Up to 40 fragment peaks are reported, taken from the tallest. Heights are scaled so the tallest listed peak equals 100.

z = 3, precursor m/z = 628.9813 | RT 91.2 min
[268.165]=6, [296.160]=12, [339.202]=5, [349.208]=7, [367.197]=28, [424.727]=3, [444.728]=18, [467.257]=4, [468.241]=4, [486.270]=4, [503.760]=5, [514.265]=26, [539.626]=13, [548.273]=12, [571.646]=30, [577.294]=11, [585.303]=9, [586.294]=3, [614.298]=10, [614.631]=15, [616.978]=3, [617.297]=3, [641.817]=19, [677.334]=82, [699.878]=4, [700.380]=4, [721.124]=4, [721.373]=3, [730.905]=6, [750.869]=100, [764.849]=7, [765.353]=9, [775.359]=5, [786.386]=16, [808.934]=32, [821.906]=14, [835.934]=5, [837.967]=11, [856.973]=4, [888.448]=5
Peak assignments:
mz,ion
424.727,y7++
468.241,y8++
503.760,y9++
577.294,y10++
641.817,y11++
677.334,y12++
750.869,y13++
786.386,y14++
821.906,y15++
548.273,y15+++
296.160,b3-H2O
367.197,b4-H2O
514.265,b5-H2O
585.303,b6-H2O
Sequences that fit:
1. ELAAFAQ[Deamidated]FASDLDKTTR [99%]
Modifications: deamidation on Q7; Mass error: -2.4 ppm; Matched intensity: 61%; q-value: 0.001; Precursor neutral mass: 1883.922 Da

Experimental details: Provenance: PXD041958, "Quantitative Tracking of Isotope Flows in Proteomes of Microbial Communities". Recorded for this sample: organism: acid mine drainage microbial community; material: biofilm; time: time point 0; setting: laboratory bioreactor, 40 °C, aerobic. The digesting enzyme was trypsin. The fragmentation method was CID, and the measurements were made on LTQ Orbitrap Velos.